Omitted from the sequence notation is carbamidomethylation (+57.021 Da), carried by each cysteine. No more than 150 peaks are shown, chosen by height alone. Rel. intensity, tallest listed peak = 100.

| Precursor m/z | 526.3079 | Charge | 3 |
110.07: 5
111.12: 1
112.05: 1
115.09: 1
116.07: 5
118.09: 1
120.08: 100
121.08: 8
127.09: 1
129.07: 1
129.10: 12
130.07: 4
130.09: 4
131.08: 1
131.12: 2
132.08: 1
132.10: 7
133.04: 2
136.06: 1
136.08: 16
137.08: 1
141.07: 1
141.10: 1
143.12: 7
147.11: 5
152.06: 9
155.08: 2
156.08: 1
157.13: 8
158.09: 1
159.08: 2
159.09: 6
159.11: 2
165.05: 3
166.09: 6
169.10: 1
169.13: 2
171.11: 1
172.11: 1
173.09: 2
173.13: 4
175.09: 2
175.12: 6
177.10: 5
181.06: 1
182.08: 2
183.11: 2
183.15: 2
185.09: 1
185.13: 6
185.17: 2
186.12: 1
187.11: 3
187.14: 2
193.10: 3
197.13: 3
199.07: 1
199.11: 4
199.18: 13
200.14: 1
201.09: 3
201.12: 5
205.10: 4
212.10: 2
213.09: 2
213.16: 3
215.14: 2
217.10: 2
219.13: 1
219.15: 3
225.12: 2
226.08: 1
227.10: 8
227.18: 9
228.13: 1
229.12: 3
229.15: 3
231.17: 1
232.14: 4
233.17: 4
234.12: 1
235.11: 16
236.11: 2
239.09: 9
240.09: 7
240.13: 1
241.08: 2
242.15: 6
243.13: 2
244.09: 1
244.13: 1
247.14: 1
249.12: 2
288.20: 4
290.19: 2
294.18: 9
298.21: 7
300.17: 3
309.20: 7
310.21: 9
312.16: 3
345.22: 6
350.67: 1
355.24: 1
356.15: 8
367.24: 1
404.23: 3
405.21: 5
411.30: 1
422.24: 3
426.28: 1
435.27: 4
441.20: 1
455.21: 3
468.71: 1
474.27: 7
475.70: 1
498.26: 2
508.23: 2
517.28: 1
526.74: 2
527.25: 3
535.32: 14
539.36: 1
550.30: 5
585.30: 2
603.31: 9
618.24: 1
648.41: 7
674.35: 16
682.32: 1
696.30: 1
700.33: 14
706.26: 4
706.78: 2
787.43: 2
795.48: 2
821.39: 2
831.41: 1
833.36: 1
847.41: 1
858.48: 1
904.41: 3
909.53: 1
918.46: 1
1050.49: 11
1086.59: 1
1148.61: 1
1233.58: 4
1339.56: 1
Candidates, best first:
1) ILALQENFLLQFK - 0.99
PTMs: none; Theoretical neutral mass: 1575.9025 Da; Error: -0.4 ppm; Bonds covered: 11 of 12; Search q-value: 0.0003; Measured neutral mass: 1575.902 Da; Order taken from the database: none
Assigned peaks:
| m/z | ion |
|---|---|
| 120.08 | imm. F |
| 121.08 | imm. F 13C |
| 129.10 | y1-H2O |
| 130.09 | y1-NH3 |
| 147.11 | y1 |
| 199.18 | a2 |
| 227.18 | b2 |
| 294.18 | y2 |
| 298.21 | b3 |
| 355.24 | int(LLQ) |
| 404.23 | y3-H2O |
| 405.21 | y3-NH3 |
| 411.30 | b4 |
| 422.24 | y3 |
| 535.32 | y4 |
| 539.36 | b5 |
| 648.41 | y5 |
| 795.48 | y6 |
| 909.53 | y7 |
| 1148.61 | y9-H2O |

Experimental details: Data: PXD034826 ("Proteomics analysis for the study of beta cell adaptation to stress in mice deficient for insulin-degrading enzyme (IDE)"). The sample analysed here came from Mus musculus. Sample conditions: strain: NOD; material: pancreatic islets. Peptides were produced with trypsin as the protease. The instrument used was timsTOF. Peaks come from MaxQuant's processed lists, in which most multiply charged fragments are given as 1+.